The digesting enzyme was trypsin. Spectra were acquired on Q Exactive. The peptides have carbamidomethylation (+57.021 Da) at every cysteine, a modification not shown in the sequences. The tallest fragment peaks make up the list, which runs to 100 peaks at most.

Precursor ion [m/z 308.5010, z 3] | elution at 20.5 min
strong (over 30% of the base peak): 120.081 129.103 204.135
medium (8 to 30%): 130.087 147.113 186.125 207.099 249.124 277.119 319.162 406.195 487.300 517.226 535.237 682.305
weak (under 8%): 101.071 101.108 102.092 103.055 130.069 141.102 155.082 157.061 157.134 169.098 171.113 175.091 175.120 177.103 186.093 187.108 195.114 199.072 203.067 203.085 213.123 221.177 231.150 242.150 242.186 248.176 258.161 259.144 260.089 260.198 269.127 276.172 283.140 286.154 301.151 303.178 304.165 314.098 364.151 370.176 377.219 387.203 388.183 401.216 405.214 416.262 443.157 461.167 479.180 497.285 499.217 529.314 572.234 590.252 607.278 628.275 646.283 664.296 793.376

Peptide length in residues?
Peptide length = 8 residues.

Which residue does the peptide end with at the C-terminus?
Lysine, K.

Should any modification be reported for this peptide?
No modification to report.

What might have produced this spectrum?
IKFESDGK (prob. 99%)

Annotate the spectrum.
147.113 y1; 204.135 y2; 319.162 y3; 406.195 y4; 535.237 y5; 682.305 y6; 242.186 b2; 129.103 y1-H2O; 130.087 y1-NH3; 187.108 y2-NH3; 301.151 y3-H2O; 388.183 y4-H2O; 517.226 y5-H2O; 664.296 y6-H2O; 793.376 y7-NH3; 186.125 b3-H2O++; 203.067 int(SD); 248.176 int(KF-CO); 249.124 int(FE-CO); 260.089 int(SDG); 276.172 int(KF); 277.119 int(FE); 364.151 int(FES); 387.203 int(KFE-H2O); 405.214 int(KFE); 479.180 int(FESD); 101.108 imm(K); 120.081 imm(F)

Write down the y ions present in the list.
y1, y2, y3, y4, y5 and y6.